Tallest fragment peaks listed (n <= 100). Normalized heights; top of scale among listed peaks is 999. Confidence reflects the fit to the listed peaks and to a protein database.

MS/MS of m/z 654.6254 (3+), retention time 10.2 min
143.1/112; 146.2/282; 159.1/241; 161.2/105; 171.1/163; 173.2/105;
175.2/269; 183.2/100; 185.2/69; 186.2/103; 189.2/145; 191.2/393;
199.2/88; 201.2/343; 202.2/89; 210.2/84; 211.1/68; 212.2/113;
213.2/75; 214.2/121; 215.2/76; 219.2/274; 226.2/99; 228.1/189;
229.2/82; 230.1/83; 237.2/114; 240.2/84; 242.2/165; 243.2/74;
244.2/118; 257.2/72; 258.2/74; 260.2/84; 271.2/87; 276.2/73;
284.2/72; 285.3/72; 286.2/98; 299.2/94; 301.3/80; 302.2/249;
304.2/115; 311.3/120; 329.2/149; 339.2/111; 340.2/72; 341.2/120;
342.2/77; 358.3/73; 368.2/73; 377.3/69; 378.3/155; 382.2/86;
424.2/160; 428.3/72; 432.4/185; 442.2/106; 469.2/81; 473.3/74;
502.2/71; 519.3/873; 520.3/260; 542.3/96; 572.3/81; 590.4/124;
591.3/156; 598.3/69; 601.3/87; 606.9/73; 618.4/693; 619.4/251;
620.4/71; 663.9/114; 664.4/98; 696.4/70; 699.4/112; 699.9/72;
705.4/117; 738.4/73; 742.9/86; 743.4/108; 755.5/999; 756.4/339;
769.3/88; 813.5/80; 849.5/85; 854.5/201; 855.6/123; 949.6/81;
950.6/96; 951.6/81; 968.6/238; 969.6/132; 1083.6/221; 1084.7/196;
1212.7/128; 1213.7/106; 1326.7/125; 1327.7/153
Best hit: MSTGTSANEDNVHVSQER
Estimated probability: 0.99
Mods: none; Precursor error: -0.1 ppm; Matched intensity: 52%; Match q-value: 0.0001; From protein: Nucleoprotein TPR (LOC412508, A0A7M7GU02); Location: 1508-1525
Labelled peaks: y1 = 175.2, a2 = 191.2, b2-18 = 201.2, b2 = 219.2, y4^2+ = 260.2, y2-18 = 286.2, b3-18 = 302.2, y2 = 304.2, b4 = 377.3, y6^2+ = 378.3, y3 = 432.4, y4-17 = 502.2, y4 = 519.3, y4 iso1 = 520.3, y9^2+ = 542.3, y10^2+ = 606.9, y5 = 618.4, y5 iso1 = 619.4, y11^2+ or b13-18^2+ = 663.9, y12^2+ = 699.4, y6-17 = 738.4, y13^2+ = 742.9, y6 = 755.5, y6 iso1 = 756.4, y7 = 854.5, y7 iso1 = 855.6, y8-18 = 950.6, y8 = 968.6, y8 iso1 = 969.6, y9 = 1083.6, y10 = 1212.7, y10 iso1 = 1213.7, y11 = 1326.7

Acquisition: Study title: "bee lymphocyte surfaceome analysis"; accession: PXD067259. Organism: Apis mellifera. Conditions of this sample: material: hemocytes; extract: cell-surface tryptic shaving peptides. Digestion enzyme: trypsin. Data were collected with HCD fragmentation on Orbitrap Exploris 240. Low-resolution MS/MS; allow 0.5 m/z on fragment masses.